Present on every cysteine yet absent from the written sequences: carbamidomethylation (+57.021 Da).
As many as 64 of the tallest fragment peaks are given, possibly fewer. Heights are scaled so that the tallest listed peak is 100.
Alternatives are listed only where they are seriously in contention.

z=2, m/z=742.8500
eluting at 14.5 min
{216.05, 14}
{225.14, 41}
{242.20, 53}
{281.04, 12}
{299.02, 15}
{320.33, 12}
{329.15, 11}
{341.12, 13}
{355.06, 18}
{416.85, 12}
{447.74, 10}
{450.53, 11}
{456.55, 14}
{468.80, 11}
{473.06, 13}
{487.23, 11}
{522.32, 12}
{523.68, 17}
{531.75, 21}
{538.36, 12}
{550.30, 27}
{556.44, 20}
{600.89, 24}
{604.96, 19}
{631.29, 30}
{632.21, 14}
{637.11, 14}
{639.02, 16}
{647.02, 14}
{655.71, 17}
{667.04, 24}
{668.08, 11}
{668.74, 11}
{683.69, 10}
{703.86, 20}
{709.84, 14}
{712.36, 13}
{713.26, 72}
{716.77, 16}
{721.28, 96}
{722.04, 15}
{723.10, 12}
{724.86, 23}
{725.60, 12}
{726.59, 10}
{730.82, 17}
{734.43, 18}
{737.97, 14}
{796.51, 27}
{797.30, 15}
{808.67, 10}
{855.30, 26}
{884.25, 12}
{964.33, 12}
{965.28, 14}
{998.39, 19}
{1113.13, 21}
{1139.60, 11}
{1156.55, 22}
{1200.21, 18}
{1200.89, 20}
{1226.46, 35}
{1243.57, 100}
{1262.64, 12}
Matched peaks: 225.14 b2-NH3 | 242.20 b2 | 329.15 b3 | 487.23 b5 | 550.30 y4 | 713.26 y5 | 998.39 y7 | 1156.55 y9 | 1243.57 y10
Leading candidate: LQSGTNK[Carbamyl]YCSQR - 0.90
Mods: carbamylation on K7 | Chemical formula: C59H97N21O22S | Calculated monoisotopic mass: 1483.6838 Da | Precursor mass error: +1.1 ppm | Matched intensity: 27% | Bond coverage: 5 of 11 | Precursor neutral mass: 1483.685 Da | Order taken from the database: L1-Q2, G4-T5, N6-K7, C9-R12

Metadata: The sample derives from Caenorhabditis elegans. Experimental condition: strain: N2; genotype: wild type; material: whole worms; time: young adult; extract: amyloid enrichment (water-recovered, NaCl-precipitated insoluble fraction). Enzyme used for proteolysis: trypsin. Fragmentation was carried out by HCD, with Orbitrap Fusion Lumos as the instrument. Fragment masses are of low resolution, good to about 0.5 m/z.